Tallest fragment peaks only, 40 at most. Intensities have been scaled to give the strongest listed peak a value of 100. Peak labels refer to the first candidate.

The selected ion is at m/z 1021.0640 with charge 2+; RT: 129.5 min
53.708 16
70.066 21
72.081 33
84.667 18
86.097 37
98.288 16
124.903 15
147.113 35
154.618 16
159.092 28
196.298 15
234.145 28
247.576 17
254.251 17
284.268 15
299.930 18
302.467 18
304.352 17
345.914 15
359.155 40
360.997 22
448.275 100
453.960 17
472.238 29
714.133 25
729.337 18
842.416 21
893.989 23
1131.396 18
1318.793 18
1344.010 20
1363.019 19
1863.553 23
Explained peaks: y1 +K 147.113; y2 +S 234.145; y4 +TL 448.275; b4 359.155; b5 +L 472.238; b7 +EQ 729.337; b8 +I 842.416; Imm-P 70.066; Imm-V 72.081; Imm-L/I 86.097
Interpretation: TDAALEQIQSLNPLVTLSK
Match probability: 90%
Formula: C89H153N23O31
Calculated mass: 2040.1103 Da
Share of listed intensity explained: 46%
Bond coverage: 7 of 18
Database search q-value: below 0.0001
From protein: Ubiquitin-like 1-activating enzyme E1A (CNAG_06342, J9W332)
Measured neutral mass: 2040.113 Da
Order taken from the database: T1-A4, E6-Q7, Q9-V15, T16-L17

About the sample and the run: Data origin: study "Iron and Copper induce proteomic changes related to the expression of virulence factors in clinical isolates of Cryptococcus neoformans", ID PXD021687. Taxonomy: Cryptococcus neoformans VNI. Enzymatic digestion was performed using trypsin. Instrument for these spectra: Q Exactive HF.